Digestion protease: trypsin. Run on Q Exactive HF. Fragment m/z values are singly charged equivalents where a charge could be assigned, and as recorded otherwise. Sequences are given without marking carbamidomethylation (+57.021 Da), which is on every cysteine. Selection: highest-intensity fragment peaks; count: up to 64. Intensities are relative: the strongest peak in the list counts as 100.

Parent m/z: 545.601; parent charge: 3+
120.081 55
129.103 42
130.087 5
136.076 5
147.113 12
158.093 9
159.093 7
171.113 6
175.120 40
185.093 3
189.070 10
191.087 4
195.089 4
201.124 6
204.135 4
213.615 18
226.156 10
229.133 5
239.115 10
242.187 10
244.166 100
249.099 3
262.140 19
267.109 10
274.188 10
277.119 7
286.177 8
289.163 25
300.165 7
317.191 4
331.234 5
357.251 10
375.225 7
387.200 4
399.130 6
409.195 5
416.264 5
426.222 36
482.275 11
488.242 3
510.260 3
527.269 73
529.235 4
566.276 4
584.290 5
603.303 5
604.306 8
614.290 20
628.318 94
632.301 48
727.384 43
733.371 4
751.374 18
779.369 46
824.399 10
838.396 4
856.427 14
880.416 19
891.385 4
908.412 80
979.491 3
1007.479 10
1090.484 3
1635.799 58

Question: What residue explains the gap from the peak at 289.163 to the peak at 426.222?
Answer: A gap of 137.059 fits histidine (H), residue mass 137.059.

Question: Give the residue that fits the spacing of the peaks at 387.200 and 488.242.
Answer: A gap of 101.042 fits threonine (T), residue mass 101.048.

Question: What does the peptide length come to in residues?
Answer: 15 residues.

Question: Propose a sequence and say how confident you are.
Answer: RTETGSFEVTTHGGR, 99%

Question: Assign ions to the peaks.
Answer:
mz,ion
120.081,imm F
158.093,y1-NH3
175.120,y1
195.089,HG internal
201.124,VT internal
213.615,y4 2+
239.115,TH internal
277.119,FE internal
289.163,y3
387.200,b3
409.195,y4-NH3
426.222,y4
488.242,b4
527.269,y5
604.306,a6
614.290,b6-H2O
628.318,y6
632.301,b6
727.384,y7
751.374,a7
779.369,b7
856.427,y8
880.416,a8
891.385,b8-NH3
908.412,b8
979.491,a9
1007.479,b9

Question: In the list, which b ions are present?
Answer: b3, b4, b6, b7, b8 and b9.

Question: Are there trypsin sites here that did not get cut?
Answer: 1, on the C-terminal side of R1.

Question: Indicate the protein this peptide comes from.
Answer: Imidazole glycerol phosphate synthase subunit HisF (hisF, A0ABY3ZAU6), residues 134 to 148.

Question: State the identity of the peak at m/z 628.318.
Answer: mz=628.318; ion=y6; description=the last 6 residues (TTHGGR), charge 1+